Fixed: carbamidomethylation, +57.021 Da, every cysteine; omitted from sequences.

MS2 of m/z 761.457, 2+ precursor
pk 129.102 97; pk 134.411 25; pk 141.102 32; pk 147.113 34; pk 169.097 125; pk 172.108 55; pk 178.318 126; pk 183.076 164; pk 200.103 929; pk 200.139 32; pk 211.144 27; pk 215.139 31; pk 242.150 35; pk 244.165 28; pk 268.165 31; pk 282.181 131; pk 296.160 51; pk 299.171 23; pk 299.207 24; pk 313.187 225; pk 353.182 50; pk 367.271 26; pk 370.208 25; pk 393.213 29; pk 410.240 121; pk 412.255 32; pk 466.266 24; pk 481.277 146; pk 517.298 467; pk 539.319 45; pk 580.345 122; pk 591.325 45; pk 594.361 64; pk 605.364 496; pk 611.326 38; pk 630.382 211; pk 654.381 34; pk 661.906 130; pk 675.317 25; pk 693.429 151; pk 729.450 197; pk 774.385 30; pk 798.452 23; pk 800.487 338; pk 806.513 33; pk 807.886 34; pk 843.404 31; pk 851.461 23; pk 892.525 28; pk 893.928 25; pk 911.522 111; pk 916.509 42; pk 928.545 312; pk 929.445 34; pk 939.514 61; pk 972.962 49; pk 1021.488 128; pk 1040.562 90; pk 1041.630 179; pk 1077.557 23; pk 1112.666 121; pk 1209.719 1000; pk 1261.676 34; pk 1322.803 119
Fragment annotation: 1209.719 is y12, 200.103 is b2, 605.364 is y12^2+, 517.298 is y5, 800.487 is y8, 928.545 is y9, 313.187 is b3, 630.382 is y6, 729.450 is y7, 1041.630 is y10, 183.076 is b2-NH3, 481.277 is b5, 282.181 is internal-LPA, 661.906 is y13^2+, 169.097 is internal-PA, 580.345 is internal-PALQAV, 410.240 is b4, 1112.666 is y11, 1322.803 is y13, 911.522 is y9-NH3, 129.102 is y1-H2O, 594.361 is b6, 172.108 is a2, 296.160 is b3-NH3, 242.150 is internal-QL, 147.113 is y1, 412.255 is internal-LQAV, 141.102 is internal-PA-CO, 393.213 is b4-NH3, 892.525 is b9, 211.144 is internal-LP, 299.171 is internal-QAV
Top hit: AQLPALQAVLPSSVK (confidence 0.99)
Molecular formula: C69H120N18O20
Monoisotopic mass: 1520.8926 Da
Explained intensity: 81%
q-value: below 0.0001
Precursor neutral mass: 1520.899 Da
Order taken from the database: A1-Q2, P11-V14
Likely interfering peptide: QALGLTGDLPELAKP/2 at m/z 761.93, with 244.165 is y2, 370.208 is b4, 654.381 is y6, 939.514 is y9, 1040.562 is y10

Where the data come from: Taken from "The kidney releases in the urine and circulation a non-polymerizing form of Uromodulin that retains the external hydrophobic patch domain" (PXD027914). Recorded for this sample: organism: Homo sapiens; method: Orbitrap Fusion Lumos, trypsin digest, EThcD. Digest: trypsin. Fragmentation type: HCD.